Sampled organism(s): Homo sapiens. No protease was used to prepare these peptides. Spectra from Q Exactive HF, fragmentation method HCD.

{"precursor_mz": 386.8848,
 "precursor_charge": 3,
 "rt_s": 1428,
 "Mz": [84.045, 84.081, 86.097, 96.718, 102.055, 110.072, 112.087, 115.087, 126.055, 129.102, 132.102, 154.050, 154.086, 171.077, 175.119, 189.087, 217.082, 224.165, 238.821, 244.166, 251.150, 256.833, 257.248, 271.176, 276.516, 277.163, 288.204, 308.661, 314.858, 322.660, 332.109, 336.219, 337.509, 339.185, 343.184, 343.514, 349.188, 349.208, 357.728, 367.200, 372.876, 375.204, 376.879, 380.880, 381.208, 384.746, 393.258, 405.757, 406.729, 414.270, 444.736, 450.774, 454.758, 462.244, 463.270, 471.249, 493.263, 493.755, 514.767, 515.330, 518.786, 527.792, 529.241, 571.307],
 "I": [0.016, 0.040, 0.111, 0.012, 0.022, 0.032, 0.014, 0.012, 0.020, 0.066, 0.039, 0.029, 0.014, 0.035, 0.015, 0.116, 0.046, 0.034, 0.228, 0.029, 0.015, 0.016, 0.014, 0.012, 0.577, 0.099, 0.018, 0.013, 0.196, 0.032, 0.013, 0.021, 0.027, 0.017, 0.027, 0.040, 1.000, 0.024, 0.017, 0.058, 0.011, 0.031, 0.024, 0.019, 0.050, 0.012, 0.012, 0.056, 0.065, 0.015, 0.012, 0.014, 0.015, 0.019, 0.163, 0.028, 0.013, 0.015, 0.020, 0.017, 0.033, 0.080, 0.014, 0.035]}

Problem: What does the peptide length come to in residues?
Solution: 9 residues long.

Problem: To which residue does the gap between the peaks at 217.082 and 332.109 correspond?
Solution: The interval measures 115.027 and matches aspartate (D), residue mass 115.027.

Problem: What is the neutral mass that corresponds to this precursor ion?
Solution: 1157.633 Da = 3 × (m/z − 1.00728).

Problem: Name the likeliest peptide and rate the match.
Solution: SEDRRQVRL
Chance of being right: 0.99
Competing matches: none found

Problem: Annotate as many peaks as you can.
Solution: 84.045 -> immonium E-H2O, 86.097 -> immonium L/I, 102.055 -> immonium E, 112.087 -> immonium R-NH3, 132.102 -> y1, 189.087 -> a2, 217.082 -> b2, 271.176 -> y2-NH3, 276.516 -> y6^3, 288.204 -> y2, 314.858 -> y7^3, 322.660 -> b5^2, 332.109 -> b3, 336.219 -> y5^2, 380.880 -> parent-H2O^3, 381.208 -> parent-NH3^3, 405.757 -> y6-NH3^2, 414.270 -> y6^2, 463.270 -> y7-NH3^2, 515.330 -> y4, 527.792 -> y8-NH3^2